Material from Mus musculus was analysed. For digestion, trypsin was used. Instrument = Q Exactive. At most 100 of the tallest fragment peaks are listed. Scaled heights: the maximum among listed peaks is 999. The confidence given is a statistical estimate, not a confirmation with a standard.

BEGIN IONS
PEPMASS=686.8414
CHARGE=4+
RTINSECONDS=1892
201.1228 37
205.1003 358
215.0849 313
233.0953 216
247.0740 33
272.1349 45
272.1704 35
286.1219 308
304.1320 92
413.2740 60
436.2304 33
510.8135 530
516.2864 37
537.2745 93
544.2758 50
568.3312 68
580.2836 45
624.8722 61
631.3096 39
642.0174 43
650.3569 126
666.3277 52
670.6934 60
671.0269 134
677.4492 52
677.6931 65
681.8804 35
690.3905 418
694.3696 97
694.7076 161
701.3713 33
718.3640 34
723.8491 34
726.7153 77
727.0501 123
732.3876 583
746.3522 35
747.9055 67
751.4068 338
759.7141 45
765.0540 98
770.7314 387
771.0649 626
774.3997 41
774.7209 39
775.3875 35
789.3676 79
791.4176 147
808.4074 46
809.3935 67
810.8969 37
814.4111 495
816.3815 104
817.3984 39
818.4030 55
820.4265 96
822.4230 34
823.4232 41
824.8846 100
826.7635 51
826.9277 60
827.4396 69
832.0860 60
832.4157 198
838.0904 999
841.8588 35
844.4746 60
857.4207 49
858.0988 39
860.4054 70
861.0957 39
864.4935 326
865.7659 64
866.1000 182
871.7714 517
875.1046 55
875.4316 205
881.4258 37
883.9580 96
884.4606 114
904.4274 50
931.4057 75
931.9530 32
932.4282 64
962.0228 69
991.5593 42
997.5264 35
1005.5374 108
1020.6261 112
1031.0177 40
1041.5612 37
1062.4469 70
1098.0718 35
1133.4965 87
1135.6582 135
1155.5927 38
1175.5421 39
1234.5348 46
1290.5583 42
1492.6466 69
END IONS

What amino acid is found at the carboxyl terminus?
That is arginine (R).

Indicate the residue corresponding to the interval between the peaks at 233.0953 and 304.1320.
The gap comes to 71.0367. The residue that fits is alanine (A), residue mass 71.0371.

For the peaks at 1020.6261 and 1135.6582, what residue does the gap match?
The spacing of 115.0321 matches aspartate (D), whose residue mass is 115.0269.

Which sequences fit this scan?
MTAMDNASK[+28.0313]NASDMIDK[+28.0313]LTLTFNR, probability 90%

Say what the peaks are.
m/z 838.0904: y22^3+
m/z 771.0649: y20^3+ isotope
m/z 732.3876: y19^3+
m/z 510.8135: y8^2+
m/z 871.7714: y23^3+
m/z 814.4111: y21^3+
m/z 690.3905: y11^2+
m/z 770.7314: y20^3+
m/z 205.1003: a2
m/z 751.4068: y6
m/z 864.4935: y7
m/z 215.0849: b2-18
m/z 286.1219: b3-18
m/z 233.0953: b2
m/z 694.7076: y18^3+ isotope
m/z 791.4176: y13^2+
m/z 1135.6582: y9
m/z 671.0269: y17^3+ isotope
m/z 650.3569: y5
m/z 884.4606: y15^2+ isotope
m/z 1020.6261: y8
m/z 1005.5374: y17^2+
m/z 694.3696: y18^3+
m/z 883.9580: y15^2+
m/z 537.2745: y4
m/z 304.1320: b3
m/z 962.0228: y16^2+
m/z 568.3312: y9^2+
m/z 747.9055: y12^2+
m/z 624.8722: y10^2+
m/z 670.6934: y17^3+
m/z 857.4207: b23^3+
m/z 272.1349: y2-17
m/z 1155.5927: y20^2+
m/z 516.2864: int. MIDK[+28.0313]
m/z 681.8804: y11-17^2+
m/z 1098.0718: y19^2+
m/z 247.0740: int. MD
m/z 436.2304: y3

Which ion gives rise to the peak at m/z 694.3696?
The peak at m/z 694.3696 belongs to y18^3+, i.e. the last 18 residues (ASKNASDMIDKLTLTFNR), charge 3+.

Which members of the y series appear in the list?
y3, y4, y5, y6, y7, y8, y9, y10, y11, y12, y13, y15, y16, y17, y18, y19, y20, y21, y22 and y23.

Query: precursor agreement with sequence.
Calculated m/z: 686.8409; error: +0.8 ppm.

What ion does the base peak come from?
That's y22^3+ at m/z 838.0904, in other words the last 22 residues (AMDNASKNASDMIDKLTLTFNR), charge 3+.